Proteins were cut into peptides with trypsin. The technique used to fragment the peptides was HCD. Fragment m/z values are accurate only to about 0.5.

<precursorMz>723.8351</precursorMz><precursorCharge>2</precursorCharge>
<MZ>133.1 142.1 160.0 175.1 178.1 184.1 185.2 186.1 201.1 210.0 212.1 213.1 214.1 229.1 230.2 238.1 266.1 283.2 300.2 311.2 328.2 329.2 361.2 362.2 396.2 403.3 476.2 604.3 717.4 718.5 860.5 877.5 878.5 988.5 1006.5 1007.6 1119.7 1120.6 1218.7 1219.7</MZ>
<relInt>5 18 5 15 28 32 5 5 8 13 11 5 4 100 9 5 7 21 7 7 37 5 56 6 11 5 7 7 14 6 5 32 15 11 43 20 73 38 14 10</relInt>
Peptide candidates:
1) (+57.02)-GNVLEC(+57.02)LQDGER	65%
Precursor neutral mass: 1445.656 Da
Fragment matches:
mz,ion
175.1,y(1)
361.2,y(3)
476.2,y(4)
604.3,y(5)
717.4,y(6)
877.5,y(7)
1006.5,y(8)
1119.7,y(9)
1218.7,y(10)
229.1,b(2)
328.2,b(3)
860.5,y(7)-17
988.5,y(8)-18
212.1,b(2)-17
311.2,b(3)-17
201.1,a(2)
300.2,a(3)
362.2,y(3) M+1
718.5,y(6) M+1
878.5,y(7) M+1
1007.6,y(8) M+1
1120.6,y(9) M+1
1219.7,y(10) M+1